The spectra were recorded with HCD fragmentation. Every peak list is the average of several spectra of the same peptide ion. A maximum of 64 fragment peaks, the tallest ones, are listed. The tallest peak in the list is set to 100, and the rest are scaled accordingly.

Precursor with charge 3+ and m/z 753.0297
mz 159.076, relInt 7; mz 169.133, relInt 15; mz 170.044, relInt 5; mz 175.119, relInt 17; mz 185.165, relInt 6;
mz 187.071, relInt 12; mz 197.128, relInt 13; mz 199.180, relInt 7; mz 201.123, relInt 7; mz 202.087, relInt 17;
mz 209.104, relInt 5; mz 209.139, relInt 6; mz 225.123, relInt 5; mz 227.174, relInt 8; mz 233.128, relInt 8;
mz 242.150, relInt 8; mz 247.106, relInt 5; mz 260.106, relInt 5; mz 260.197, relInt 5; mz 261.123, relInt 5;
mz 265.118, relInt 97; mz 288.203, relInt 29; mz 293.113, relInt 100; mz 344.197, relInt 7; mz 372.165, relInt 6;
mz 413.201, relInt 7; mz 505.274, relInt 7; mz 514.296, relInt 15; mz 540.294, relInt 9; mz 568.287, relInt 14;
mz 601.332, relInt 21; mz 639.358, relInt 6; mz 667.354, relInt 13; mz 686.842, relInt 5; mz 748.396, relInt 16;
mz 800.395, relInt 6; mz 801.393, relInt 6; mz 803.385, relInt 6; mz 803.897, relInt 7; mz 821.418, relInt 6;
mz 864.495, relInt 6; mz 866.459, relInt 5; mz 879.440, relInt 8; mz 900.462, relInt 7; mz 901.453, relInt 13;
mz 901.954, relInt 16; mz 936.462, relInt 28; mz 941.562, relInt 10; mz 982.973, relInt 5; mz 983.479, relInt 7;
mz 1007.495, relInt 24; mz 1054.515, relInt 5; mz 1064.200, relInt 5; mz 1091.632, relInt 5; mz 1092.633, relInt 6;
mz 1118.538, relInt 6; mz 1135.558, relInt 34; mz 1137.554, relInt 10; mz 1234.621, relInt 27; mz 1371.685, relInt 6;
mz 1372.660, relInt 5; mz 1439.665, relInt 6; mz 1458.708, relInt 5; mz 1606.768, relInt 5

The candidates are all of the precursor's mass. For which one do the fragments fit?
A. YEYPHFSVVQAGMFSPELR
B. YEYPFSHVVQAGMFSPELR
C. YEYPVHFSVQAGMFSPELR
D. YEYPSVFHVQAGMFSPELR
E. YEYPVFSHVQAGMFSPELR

E; YEYPVFSHVQAGMFSPELR.

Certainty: 99%
Ion assignments:
mz,ion
169.13,int(PV-CO)
175.12,y1
197.13,int(PV)
233.13,int(YP-CO)
260.11,int(AGM)
261.12,int(YP)
265.12,a2
288.20,y2
293.11,b2
344.20,int(PVF)
372.17,int(FSH)
514.30,y4
568.29,y10++
601.33,y5
667.35,int(PVFSHV)
748.40,y6
803.39,y14++
803.90,y14++ M+1
879.44,y7
901.45,y16++
901.95,y16++ M+1
936.46,y8
982.97,y17++
983.48,y17++ M+1
1007.50,y9
1118.54,y10-NH3
1135.56,y10
1234.62,y11
1371.69,y12
1458.71,y13